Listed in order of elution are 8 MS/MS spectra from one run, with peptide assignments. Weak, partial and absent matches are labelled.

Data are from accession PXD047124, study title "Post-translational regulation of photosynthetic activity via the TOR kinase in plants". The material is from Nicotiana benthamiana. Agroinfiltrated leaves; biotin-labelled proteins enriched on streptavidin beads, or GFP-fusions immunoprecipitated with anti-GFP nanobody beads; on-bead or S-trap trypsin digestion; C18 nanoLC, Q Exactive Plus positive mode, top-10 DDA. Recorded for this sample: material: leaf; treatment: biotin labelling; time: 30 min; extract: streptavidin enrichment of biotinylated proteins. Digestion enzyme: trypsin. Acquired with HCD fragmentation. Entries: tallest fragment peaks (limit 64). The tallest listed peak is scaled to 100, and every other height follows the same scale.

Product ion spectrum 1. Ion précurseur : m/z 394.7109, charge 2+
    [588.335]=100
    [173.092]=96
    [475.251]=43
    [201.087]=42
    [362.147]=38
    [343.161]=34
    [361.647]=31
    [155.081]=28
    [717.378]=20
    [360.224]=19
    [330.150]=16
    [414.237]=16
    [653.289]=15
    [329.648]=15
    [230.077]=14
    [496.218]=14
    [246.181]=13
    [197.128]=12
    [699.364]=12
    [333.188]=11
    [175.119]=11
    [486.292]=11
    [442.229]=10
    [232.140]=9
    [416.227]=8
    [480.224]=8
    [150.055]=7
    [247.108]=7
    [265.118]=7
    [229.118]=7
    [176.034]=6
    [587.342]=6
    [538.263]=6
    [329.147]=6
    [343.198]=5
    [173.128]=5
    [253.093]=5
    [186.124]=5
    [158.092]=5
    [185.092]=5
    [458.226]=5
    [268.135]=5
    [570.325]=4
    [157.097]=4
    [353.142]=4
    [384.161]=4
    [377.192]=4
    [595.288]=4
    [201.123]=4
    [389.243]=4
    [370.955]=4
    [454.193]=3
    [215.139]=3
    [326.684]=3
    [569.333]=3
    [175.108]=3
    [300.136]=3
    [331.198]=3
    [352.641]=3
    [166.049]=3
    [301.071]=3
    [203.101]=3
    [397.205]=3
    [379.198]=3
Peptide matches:
1. AEIDNVK [0.90]
Fragment annotation:
246.181 → y2
360.224 → y3
475.251 → y4
588.335 → y5
717.378 → y6
201.087 → b2
343.198 → y3-NH3
458.226 → y4-NH3
570.325 → y5-H2O
699.364 → y6-H2O
173.092 → a2
201.123 → internal-ID-CO
229.118 → internal-ID
230.077 → internal-DN
329.147 → internal-DNV
343.161 → internal-IDN
442.229 → internal-IDNV

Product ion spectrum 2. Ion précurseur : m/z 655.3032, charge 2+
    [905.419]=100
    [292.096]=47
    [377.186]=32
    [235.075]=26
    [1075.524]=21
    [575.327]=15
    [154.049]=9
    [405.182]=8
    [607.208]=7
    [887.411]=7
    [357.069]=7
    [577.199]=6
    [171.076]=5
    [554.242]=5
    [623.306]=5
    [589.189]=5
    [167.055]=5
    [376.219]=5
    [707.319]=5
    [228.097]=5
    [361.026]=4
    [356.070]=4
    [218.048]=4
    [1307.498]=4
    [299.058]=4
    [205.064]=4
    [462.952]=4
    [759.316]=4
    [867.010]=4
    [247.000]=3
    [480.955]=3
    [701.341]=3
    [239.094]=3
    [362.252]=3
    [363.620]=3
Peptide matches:
1. SM[+15.9949]GLPTSDETQK [0.90]
Fragment annotation:
376.219 → y3
707.319 → y6
905.419 → y8
1075.524 → y10
235.075 → b2
292.096 → b3
405.182 → b4
887.411 → y8-H2O
171.076 → b2-CH4SO
228.097 → b3-CH4SO
377.186 → a4
205.064 → internal-M[+15.9949]G

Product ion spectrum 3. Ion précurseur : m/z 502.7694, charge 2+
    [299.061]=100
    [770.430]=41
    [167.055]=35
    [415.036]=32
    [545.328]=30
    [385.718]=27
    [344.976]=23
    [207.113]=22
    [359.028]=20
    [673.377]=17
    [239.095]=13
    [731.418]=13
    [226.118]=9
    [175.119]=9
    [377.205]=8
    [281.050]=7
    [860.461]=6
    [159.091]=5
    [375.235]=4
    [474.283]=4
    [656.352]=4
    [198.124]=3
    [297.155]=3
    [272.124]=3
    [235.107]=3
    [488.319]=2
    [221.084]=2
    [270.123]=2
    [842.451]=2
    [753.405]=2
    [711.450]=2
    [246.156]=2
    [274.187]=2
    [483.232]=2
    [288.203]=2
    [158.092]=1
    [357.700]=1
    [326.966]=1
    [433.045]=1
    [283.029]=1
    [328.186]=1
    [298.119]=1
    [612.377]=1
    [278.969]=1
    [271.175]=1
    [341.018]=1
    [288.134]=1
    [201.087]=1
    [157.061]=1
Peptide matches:
1. AYPQAWIR [0.99]
Fragment annotation:
175.119 → y1
288.203 → y2
474.283 → y3
673.377 → y5
770.430 → y6
385.718 → y6(2+)
235.107 → b2
158.092 → y1-NH3
271.175 → y2-NH3
656.352 → y5-NH3
753.405 → y6-NH3
377.205 → y6-NH3(2+)
207.113 → a2
297.155 → internal-PQA
483.232 → internal-PQAW
159.091 → imm W

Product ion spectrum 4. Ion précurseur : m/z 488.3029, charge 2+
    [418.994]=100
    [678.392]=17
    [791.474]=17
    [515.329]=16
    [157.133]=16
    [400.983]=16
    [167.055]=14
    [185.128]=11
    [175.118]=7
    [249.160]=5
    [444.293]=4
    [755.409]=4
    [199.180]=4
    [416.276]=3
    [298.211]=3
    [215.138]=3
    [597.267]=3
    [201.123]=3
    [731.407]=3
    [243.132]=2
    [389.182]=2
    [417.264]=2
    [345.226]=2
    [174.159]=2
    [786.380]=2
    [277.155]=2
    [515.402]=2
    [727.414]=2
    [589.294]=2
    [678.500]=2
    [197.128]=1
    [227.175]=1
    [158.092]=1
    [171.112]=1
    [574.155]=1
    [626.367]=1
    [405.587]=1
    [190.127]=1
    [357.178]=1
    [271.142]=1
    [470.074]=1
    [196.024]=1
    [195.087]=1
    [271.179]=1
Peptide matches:
1. AILYAVVAR [0.99]
Fragment annotation:
175.118 → y1
345.226 → y3
444.293 → y4
515.329 → y5
678.392 → y6
791.474 → y7
185.128 → b2
298.211 → b3
158.092 → y1-NH3
157.133 → a2

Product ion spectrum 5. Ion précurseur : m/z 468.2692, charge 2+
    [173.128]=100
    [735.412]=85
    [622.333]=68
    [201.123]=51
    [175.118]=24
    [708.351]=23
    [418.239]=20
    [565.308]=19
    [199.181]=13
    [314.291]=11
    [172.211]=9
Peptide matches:
1. SILGFGVSR [0.99]
Fragment annotation:
175.118 → y1
418.239 → y4
565.308 → y5
622.333 → y6
735.412 → y7
201.123 → b2
173.128 → a2

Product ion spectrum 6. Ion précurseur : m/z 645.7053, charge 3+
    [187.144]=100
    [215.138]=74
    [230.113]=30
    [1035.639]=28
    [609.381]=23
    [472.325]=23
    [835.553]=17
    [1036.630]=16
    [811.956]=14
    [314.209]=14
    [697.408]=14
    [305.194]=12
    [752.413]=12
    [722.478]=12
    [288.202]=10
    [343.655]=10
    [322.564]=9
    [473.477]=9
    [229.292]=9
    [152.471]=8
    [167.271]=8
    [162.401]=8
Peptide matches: none found

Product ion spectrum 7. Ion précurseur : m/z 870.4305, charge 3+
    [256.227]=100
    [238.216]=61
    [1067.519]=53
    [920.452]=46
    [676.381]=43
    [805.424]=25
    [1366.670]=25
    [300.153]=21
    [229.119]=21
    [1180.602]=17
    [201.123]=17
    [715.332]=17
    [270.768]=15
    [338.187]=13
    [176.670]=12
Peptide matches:
1. DLASAEQLSSQIGELFDEPQIYR [0.90]
Fragment annotation:
338.187 → y2
676.381 → y5
805.424 → y6
920.452 → y7
1067.519 → y8
1180.602 → y9
1366.670 → y11
229.119 → b2
300.153 → b3
715.332 → b7
201.123 → a2

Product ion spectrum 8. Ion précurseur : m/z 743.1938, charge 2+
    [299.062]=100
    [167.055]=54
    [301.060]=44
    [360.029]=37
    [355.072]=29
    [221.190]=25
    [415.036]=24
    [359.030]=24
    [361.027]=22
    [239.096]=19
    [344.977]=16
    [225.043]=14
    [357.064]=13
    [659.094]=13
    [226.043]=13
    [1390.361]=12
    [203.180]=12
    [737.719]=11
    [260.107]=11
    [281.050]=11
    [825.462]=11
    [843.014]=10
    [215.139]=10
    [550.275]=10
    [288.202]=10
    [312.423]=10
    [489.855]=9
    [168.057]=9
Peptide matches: not identified